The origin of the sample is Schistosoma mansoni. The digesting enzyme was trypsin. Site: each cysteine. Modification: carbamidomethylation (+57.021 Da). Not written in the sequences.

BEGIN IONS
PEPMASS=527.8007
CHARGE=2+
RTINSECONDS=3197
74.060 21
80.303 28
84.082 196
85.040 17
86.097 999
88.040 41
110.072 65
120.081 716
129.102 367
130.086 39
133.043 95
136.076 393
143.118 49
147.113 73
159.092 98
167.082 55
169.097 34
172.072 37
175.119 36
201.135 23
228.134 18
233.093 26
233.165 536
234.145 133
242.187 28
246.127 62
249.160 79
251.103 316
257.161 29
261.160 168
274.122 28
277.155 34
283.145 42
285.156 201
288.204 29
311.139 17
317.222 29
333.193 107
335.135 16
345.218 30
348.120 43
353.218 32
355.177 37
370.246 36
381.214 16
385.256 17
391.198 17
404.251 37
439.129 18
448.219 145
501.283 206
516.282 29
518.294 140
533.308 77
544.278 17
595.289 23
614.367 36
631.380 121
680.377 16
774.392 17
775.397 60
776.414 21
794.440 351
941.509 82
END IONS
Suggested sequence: LFYINGLKS
Confidence: 0.99
Calculated mass: 1053.5859 Da; Mass error: +0.9 ppm; Bonds covered: 6 of 8; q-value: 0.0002; Observed mass: 1053.587 Da; Order not shown by the fragments: G6-L7, K8-S9
Fragment ions: 84.082 -> imm K-NH3; 86.097 -> imm L/I; 88.040 -> y1-H2O; 120.081 -> imm F; 136.076 -> imm Y; 172.072 -> int. NG; 228.134 -> int. IN; 233.165 -> a2; 234.145 -> y2; 242.187 -> int. LK; 249.160 -> int. YI-CO; 261.160 -> b2; 277.155 -> int. YI; 283.145 -> int. FY-CO; 285.156 -> int. ING; 311.139 -> int. FY; 391.198 -> int. YIN; 404.251 -> y4; 448.219 -> int. YING; 518.294 -> y5; 631.380 -> y6; 794.440 -> y7; 941.509 -> y8